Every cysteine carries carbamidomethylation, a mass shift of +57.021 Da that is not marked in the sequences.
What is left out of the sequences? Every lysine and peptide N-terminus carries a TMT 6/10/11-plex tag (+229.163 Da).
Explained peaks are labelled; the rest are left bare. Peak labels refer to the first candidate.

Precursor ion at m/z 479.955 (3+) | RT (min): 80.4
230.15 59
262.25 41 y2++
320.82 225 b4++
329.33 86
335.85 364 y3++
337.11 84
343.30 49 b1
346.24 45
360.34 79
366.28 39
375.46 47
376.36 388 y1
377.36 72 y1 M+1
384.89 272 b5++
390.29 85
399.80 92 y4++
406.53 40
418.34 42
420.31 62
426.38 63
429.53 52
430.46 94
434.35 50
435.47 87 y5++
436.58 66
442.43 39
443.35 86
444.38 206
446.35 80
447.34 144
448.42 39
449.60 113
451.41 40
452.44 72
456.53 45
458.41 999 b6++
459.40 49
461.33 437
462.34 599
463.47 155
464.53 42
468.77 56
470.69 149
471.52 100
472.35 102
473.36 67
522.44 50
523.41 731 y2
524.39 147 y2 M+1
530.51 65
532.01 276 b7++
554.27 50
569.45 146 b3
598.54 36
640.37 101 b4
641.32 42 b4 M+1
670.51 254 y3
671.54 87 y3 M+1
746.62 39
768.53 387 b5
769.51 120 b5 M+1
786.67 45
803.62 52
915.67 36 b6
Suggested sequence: LPEAQFFK (prob. 99%)
Mods: only the fixed ones; Bond coverage: 6 of 7; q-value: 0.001; Protein's organism: Synechococcus elongatus; Precursor neutral mass: 1436.843 Da; Order taken from the database: P2-E3

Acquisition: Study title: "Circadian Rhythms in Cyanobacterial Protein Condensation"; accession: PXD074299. The sample is from Synechococcus elongatus PCC 7942 = FACHB-805. Sample details: strain: PCC 7942; time: dusk; extract: soluble supernatant fraction. The protease here was trypsin. Instrument and fragmentation method: Orbitrap Fusion Lumos, CID. Fragment tolerance: 0.5 m/z.